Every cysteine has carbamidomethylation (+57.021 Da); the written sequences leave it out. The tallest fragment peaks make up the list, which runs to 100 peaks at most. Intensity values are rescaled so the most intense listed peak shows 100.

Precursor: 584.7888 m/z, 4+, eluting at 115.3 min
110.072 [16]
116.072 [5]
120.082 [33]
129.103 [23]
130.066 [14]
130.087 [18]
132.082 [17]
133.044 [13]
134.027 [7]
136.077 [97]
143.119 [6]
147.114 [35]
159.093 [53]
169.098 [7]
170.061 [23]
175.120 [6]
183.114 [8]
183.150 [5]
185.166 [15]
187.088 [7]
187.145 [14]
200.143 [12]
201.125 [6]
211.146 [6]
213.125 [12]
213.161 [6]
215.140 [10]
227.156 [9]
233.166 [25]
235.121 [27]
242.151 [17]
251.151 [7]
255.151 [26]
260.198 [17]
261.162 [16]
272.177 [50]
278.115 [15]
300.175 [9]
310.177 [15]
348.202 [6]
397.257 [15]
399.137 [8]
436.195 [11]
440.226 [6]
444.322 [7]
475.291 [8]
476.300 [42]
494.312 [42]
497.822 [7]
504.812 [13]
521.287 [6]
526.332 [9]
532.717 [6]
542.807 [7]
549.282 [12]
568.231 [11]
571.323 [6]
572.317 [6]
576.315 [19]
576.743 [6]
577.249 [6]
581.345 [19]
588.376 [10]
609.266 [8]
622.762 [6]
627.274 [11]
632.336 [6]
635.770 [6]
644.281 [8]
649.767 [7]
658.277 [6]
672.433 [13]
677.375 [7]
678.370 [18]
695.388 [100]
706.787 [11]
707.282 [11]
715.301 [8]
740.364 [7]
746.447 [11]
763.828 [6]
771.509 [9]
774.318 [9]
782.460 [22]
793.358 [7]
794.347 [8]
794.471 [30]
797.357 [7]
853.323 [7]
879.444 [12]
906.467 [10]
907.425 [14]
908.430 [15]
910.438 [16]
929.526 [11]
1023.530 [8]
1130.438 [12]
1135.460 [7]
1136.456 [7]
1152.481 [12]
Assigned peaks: y1 147.114 | y2 260.198 | y3 397.257 | y4 494.312 | y5 581.345 | y6 695.388 | b2 300.175 | b9 1152.481 | b9++ 576.743 | b10++ 658.277 | b11++ 715.301 | y1-H2O 129.103 | y1-NH3 130.087 | y4-H2O 476.300 | y6-H2O 677.375 | b8-NH3++ 532.717 | b9-NH3 1135.460 | b9-NH3++ 568.231 | b10-NH3++ 649.767 | b11-NH3++ 706.787 | a2 272.177 | internal PHL 348.202 | internal NSPH 436.195 | H immonium 110.072 | C(cam) immonium 133.044 | Y immonium 136.077 | W immonium 159.093 | b9++ isotope 577.249 | b11-NH3++ isotope 707.282 | b9-NH3 isotope 1136.456
Peptide candidates: {"WIQ(deam)EHPECAYNLVNSPHLK": "near certain, 98%"}
Mods: deamidation on Q3
Explained intensity: 46%
Protein: Glycogen debranching enzyme (AGL, P35573)
Residues: 227-245
Organism: Homo sapiens
Residues the ladder does not order: W1-I2, Q3-A9, L12-V13

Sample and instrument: Organism(s): Homo sapiens. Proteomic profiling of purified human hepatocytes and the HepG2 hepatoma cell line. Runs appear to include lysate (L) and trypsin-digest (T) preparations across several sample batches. Conditions of this sample: method: Q Exactive, LC-MS/MS. The digesting enzyme was trypsin. Method used for fragmentation: HCD.